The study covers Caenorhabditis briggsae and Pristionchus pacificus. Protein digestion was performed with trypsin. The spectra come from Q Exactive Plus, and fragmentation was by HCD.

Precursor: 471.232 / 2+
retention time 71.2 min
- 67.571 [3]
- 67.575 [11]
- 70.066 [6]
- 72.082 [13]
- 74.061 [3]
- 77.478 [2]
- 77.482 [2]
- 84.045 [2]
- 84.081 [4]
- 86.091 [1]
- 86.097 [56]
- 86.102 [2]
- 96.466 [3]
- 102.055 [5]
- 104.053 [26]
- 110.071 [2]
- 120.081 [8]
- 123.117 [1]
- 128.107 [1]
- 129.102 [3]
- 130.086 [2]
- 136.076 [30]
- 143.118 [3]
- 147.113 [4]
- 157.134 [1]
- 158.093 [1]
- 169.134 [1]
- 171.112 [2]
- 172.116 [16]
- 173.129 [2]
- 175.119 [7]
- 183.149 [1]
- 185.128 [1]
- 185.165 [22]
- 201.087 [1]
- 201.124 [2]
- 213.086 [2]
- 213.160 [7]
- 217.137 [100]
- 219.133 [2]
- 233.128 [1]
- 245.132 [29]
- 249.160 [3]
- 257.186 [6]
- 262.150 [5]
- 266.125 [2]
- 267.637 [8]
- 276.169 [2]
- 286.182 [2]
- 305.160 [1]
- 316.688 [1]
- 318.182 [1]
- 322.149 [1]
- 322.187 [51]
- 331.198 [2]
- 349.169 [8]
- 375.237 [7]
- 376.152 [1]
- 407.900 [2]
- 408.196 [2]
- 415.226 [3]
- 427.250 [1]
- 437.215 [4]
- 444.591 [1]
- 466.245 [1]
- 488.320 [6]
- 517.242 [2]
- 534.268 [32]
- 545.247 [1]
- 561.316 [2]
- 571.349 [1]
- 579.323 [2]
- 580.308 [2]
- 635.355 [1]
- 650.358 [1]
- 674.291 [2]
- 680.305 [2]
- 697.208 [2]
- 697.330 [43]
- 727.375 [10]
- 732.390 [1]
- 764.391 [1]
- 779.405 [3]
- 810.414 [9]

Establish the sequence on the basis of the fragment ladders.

Neutral precursor mass: 940.449 Da, from m/z 471.232 at charge 2+.

The y ions, taken from the C-terminus, build up from water plus a proton (19.018):
y1 175.119: +156.101 = R
y2 322.187: +147.068 = F
y3 437.215: +115.028 = D
y4 534.268: +97.053 = P
y5 697.330: +163.062 = Y
y6 810.414: +113.084 = L/I
From the last y ion to the whole peptide (MH+): 131.04 = M

b-ion series, N-terminus onward, starting at 1.007 (a proton):
b2 245.132: +244.125 = tentatively F + P, or L/I + M, order unknown
b3 408.196: +163.064 = Y

The spectrum is assigned to MIYPDFR, calculated mass 940.448 Da. The steps do not tell L from I, so the letters chosen there are not shown by the ladders.

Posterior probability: 99%
Interpreted peaks: 70.066 imm P; 86.097 imm L/I; 104.053 imm M; 120.081 imm F; 136.076 imm Y; 158.093 y1-NH3; 175.119 y1; 213.086 internal-PD; 217.137 a2; 245.132 b2; 267.637 y4^2+; 305.160 y2-NH3; 322.187 y2; 349.169 y5^2+; 376.152 internal-YPD; 408.196 b3; 437.215 y3; 517.242 y4-NH3; 534.268 y4; 680.305 y5-NH3; 697.330 y5; 810.414 y6